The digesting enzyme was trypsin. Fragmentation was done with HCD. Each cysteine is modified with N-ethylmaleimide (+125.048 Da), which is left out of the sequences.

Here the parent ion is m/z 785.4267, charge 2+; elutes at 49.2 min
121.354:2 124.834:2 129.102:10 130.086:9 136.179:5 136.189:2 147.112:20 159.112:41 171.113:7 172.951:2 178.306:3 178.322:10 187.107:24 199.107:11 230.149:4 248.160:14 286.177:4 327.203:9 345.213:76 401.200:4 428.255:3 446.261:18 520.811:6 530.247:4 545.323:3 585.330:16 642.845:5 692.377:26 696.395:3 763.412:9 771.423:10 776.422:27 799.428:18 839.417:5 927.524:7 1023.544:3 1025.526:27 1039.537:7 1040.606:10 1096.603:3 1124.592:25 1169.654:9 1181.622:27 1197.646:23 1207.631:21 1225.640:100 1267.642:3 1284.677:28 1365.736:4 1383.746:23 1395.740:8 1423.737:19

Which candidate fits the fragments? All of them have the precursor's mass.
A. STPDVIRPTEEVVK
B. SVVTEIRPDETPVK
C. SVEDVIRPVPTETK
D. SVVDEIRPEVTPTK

D
Tally of matched b and y ions: 2 for A, 8 for B, 12 for C and 24 for D.

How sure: 99%
Matched peaks: 1225.64 -> b11, 345.21 -> y3, 159.11 -> a2, 1284.68 -> y11, 1025.53 -> b9, 776.42 -> p-H2O^2+, 692.38 -> y12^2+, 1124.59 -> b10, 187.11 -> b2, 1197.65 -> a11, 1383.75 -> y12, 1207.63 -> b11-H2O, 147.11 -> y1, 1423.74 -> b13, 799.43 -> b7, 446.26 -> y4, 585.33 -> y10^2+, 248.16 -> y2, 199.11 -> int TP, 771.42 -> y7, 1040.61 -> y9, 129.10 -> y1-H2O, 1169.65 -> y10, 130.09 -> y1-NH3, 327.20 -> y3-H2O, 1395.74 -> a13, 927.52 -> y8, 171.11 -> int TP-CO, 520.81 -> y9^2+, 642.85 -> y11^2+, 230.15 -> y2-H2O, 1365.74 -> y12-H2O, 530.25 -> b5, 286.18 -> b3, 401.20 -> b4, 1096.60 -> a10, 545.32 -> y5, 1267.64 -> y11-NH3, 428.26 -> y4-H2O